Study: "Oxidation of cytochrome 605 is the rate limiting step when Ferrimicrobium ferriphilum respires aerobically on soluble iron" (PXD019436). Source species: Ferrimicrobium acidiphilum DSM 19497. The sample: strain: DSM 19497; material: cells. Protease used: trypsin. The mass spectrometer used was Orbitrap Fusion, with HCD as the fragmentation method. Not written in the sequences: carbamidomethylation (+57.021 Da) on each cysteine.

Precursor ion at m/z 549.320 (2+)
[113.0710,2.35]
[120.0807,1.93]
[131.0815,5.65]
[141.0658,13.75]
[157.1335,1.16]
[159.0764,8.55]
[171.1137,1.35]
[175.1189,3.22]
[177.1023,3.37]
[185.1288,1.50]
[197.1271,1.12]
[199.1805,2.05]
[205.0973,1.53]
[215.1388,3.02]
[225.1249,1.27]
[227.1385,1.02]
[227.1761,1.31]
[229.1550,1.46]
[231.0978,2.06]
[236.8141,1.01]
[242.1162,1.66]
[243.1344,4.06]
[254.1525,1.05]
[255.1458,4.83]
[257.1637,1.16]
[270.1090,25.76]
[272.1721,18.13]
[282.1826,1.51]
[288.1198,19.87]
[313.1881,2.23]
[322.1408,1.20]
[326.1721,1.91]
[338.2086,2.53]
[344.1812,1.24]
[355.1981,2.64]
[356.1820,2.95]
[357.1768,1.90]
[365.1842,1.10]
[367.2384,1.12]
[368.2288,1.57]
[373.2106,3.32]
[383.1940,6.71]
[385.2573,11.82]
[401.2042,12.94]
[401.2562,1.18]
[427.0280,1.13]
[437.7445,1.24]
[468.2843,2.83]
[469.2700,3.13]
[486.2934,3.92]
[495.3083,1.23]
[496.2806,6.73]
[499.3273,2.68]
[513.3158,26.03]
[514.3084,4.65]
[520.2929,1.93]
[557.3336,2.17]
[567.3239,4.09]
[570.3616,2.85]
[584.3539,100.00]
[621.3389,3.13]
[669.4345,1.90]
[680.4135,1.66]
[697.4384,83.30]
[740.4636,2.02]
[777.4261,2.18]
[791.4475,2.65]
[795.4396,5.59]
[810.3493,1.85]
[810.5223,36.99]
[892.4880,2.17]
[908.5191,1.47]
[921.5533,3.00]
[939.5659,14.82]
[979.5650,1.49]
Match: GTELLAQLPR [99%]
Elemental formula: C48H84N14O15
Explained intensity: 83%
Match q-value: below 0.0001
Organism: Ferrimicrobium acidiphilum
Neutral mass: 1096.625 Da
Interpreted peaks:
- 131.0815: a2
- 141.0658: b2-H2O
- 157.1335: int LA-CO
- 159.0764: b2
- 175.1189: y1
- 185.1288: int LA
- 199.1805: int LL-CO
- 215.1388: int EL-CO
- 225.1249: int EL-H2O
- 227.1761: int LL
- 231.0978: int TE
- 243.1344: int EL
- 255.1458: y2-NH3
- 270.1090: b3-H2O
- 272.1721: y2
- 288.1198: b3
- 313.1881: int LAQ
- 326.1721: int TEL-H2O
- 344.1812: int TEL
- 368.2288: y3-NH3
- 373.2106: a4
- 383.1940: b4-H2O
- 385.2573: y3
- 401.2042: b4
- 495.3083: y4-H2O
- 496.2806: b5-H2O
- 513.3158: y4
- 584.3539: y5
- 680.4135: y6-NH3
- 697.4384: y6
- 810.5223: y7
- 921.5533: y8-H2O
- 939.5659: y8